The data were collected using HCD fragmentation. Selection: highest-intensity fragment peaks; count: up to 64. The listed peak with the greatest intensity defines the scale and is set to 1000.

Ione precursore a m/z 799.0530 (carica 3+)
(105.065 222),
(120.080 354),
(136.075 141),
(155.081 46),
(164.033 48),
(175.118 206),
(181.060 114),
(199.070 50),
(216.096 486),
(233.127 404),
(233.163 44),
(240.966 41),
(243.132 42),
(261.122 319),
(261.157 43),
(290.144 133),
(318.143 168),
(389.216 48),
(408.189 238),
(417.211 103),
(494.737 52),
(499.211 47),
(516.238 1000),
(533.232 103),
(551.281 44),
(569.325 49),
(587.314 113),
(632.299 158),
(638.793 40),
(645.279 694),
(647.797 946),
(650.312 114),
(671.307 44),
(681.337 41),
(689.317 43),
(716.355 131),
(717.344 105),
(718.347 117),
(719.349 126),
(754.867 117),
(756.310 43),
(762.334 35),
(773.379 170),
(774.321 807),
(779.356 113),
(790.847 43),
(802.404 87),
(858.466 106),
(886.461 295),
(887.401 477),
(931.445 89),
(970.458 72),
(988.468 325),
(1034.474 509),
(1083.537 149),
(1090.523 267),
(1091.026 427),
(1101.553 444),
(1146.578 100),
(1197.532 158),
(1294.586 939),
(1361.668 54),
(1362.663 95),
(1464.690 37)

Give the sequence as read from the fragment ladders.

The neutral mass calculated from the precursor m/z 799.0530 and charge 3+ is 2394.137 Da.

For the y series, read from the C-terminus and start from water plus a proton (19.018):
y1 175.118: +156.100 = R
y2 290.144: +115.026 = D
y4 516.238: +226.094 = a gap that fits E + P (order open)
y5 645.279: +129.041 = E
y6 774.321: +129.042 = E
y7 887.401: +113.080 = L/I
y8 1034.474: +147.073 = F
y9 1197.532: +163.058 = Y
y10 1294.586: +97.054 = P
y12 1464.690: +170.104 = a gap that fits A + V, or G + L/I (order open)
Beyond the last y ion, up to the whole peptide (MH+): 930.45 = an unassigned stretch

b series read N-terminus first; origin at a proton (1.007):
b2 216.096: +215.089 = a gap that fits N + T, or Q + S (order open)
b ion 533.232: +317.136 = a gap that fits M + W (order open)
b ion 632.299: +99.067 = V
b ion 689.317: +57.018 = G
b ion 802.404: +113.087 = L/I
b ion 931.445: +129.041 = E
b ion 988.468: +57.023 = G
b ion 1101.553: +113.085 = L/I
b ion 1361.668: +260.115 = a gap that fits L/I + M(+15.99), or P + Y (order open)

Combined: <gap 215.089><gap 317.136>VGLEGLPYFLEE<gap 226.094>DR. These steps give only the mass of each gap. Any L could be I.

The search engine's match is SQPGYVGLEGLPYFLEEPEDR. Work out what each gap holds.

The gap of 215.089 is SQ, calculated 215.091.
The gap of 317.136 is PGY, calculated 317.138.
The gap of 226.094 is PE, calculated 226.095.
The peptide's calculated mass is 2394.138 Da.

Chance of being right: 99%
What each peak is: y1 at 175.12 | y2 at 290.14 | y4 at 516.24 | y5 at 645.28 | y6 at 774.32 | y7 at 887.40 | y8 at 1034.47 | y9 at 1197.53 | y10 at 1294.59 | y10 2+ at 647.80 | y12 at 1464.69 | y19 2+ at 1090.52 | b2 at 216.10 | b5 at 533.23 | b6 at 632.30 | b7 at 689.32 | b8 at 802.40 | b9 at 931.45 | b10 at 988.47 | b11 at 1101.55 | b13 at 1361.67 | y4-NH3 at 499.21 | y6-H2O at 756.31 | y10-H2O 2+ at 638.79 | b2-NH3 at 199.07 | b7-H2O at 671.31 | b10-H2O at 970.46 | b11-H2O at 1083.54 | internal PG at 155.08 | internal PY-CO at 233.13 | internal FL-CO at 233.16 | internal LE at 243.13 | internal PY at 261.12 | internal FL at 261.16 | internal PGY at 318.14 | internal PYF at 408.19 | internal PGYV at 417.21 | internal PGYVGL at 587.31 | internal PYFLE at 650.31 | internal PYFLEE at 779.36 | immonium F at 120.08 | immonium Y at 136.08 | y19 2+ iso1 at 1091.03